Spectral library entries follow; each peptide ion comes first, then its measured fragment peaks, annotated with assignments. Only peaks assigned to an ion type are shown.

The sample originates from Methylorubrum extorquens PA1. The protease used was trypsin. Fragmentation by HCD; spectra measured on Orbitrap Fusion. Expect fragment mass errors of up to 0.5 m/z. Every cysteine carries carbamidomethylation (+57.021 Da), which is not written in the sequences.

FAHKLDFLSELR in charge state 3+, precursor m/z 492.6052
(110.16 8%) Imm-H
(120.20 80%) Imm-F
(158.17 9%) y1-NH3
(175.05 22%) y1
(191.24 24%) a2
(201.06 11%) b2-H2O
(209.10 11%) y3(2+)
(219.17 8%) b2
(252.76 9%) y4(2+)
(288.14 37%) y2
(356.34 17%) b3
(399.27 14%) y3-H2O
(430.29 18%) b7(2+)
(504.30 100%) y4
(505.28 18%) y4 M+1
(560.65 7%) y9(2+)
(617.45 30%) y5
(629.60 26%) y10(2+)
(665.23 9%) y11(2+)
(712.40 12%) b6
(764.48 11%) y6
(859.45 11%) b7
(879.57 10%) y7
(992.55 16%) y8
Certainty: 99%